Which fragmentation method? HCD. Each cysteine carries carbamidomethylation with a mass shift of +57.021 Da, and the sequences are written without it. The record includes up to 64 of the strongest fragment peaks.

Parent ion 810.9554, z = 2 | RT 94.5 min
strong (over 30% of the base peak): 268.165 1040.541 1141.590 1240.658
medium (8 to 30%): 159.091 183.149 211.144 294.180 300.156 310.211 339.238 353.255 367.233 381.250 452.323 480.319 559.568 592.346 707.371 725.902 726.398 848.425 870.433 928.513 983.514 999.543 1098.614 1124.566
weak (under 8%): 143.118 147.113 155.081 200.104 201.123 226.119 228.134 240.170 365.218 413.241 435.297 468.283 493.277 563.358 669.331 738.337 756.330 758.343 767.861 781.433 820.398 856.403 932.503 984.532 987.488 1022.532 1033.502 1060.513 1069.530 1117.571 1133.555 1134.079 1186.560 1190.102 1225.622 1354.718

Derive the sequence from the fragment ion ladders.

For precursor m/z 810.9554 and charge 2+: neutral mass 1619.896 Da.

y series (read from the C-terminus; start 19.018, water plus a proton):
y1 147.113: +128.095 = K
y2 294.180: +147.067 = F
y3 365.218: +71.038 = A
y4 493.277: +128.059 = Q
y5 592.346: +99.069 = V
y6 707.371: +115.025 = D
y7 870.433: +163.062 = Y
y8 983.514: +113.081 = L/I
y9 1040.541: +57.027 = G
y10 1141.590: +101.049 = T
y11 1240.658: +99.068 = V
Gap between the last y ion and the whole peptide (MH+): 380.25 = an open gap

Start at 1.007 (a proton) and follow the b series from the N-terminus:
b? 268.165: +267.158 = an open gap
b? 381.250: +113.085 = L/I
b? 480.319: +99.069 = V

Together the steps give [gap 267.158]LVTGLYDVQAFK, with each open stretch written as its mass. Read L as L or I.

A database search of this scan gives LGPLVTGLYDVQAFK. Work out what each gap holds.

267.158: LGP, 267.158 by calculation
Calculated mass 1619.892 Da; observed 1619.896 Da.

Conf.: high, 99%
Assigned peaks: 143.118 is a2, 147.113 is y1, 155.081 is int(GP), 183.149 is int(PL-CO), 200.104 is int(QA), 201.123 is int(VT), 211.144 is int(PL), 228.134 is int(VQ), 240.170 is a3, 268.165 is b3, 294.180 is y2, 310.211 is int(PLV), 353.255 is a4, 365.218 is y3, 367.233 is int(GPLV), 381.250 is b4, 452.323 is a5, 468.283 is int(PLVTG), 480.319 is b5, 493.277 is y4, 563.358 is b6-H2O, 592.346 is y5, 707.371 is y6, 725.902 is y13 2+, 726.398 is y13 2+ M+1, 870.433 is y7, 983.514 is y8, 1022.532 is y9-H2O, 1040.541 is y9, 1124.566 is y10-NH3, 1141.590 is y10, 1240.658 is y11